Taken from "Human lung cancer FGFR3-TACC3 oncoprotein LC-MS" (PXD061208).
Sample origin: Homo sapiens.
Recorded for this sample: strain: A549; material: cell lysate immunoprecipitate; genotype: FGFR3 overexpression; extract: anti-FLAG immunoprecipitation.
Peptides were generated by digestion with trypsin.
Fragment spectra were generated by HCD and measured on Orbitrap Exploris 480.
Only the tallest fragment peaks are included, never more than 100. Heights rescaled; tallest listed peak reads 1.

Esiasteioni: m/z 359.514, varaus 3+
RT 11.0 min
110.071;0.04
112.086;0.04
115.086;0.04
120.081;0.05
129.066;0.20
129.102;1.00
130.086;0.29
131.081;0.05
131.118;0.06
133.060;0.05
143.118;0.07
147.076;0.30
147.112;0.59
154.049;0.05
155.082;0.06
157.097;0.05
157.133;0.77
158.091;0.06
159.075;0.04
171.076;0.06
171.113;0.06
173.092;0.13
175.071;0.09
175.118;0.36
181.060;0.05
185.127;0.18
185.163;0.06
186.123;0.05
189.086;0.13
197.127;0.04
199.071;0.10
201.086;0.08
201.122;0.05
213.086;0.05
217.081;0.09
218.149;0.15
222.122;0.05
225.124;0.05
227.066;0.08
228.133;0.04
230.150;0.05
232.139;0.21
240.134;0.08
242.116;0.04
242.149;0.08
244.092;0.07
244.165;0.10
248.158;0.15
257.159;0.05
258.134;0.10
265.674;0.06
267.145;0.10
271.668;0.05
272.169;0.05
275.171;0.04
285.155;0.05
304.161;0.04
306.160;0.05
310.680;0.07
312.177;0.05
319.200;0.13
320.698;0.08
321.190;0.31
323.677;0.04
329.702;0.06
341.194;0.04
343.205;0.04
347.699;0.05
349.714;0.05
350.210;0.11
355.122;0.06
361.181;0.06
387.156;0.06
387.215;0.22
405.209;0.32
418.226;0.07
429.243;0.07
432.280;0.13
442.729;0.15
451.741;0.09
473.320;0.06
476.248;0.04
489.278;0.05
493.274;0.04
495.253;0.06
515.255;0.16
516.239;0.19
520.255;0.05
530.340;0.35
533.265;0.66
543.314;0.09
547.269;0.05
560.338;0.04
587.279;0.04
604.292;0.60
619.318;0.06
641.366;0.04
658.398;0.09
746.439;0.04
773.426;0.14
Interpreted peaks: imm(R-NH3) at 112.086; a2 at 147.076; y1-NH3 at 158.091; b2 at 175.071; y1 at 175.118; y2 at 232.139; y5-NH3^2 at 257.159; y5^2 at 265.674; y6-NH3^2 at 321.190; y6^2 at 329.702; y3-NH3 at 343.205; y7^2 at 387.215; y8-H2O^2 at 442.729; y8^2 at 451.741; y4 at 473.320; y9^2 at 495.253; y5 at 530.340; y6-NH3 at 641.366; y6 at 658.398; y7 at 773.426
Sequence: SSEDQGIKGR
Confidence: 0.99
Elemental formula: C42H73N15O18
Monoisotopic mass: 1075.5258 Da
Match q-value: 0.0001
Taxon: Homo sapiens
Precursor neutral mass: 1075.520 Da
Stretches of unproven order: I7-K8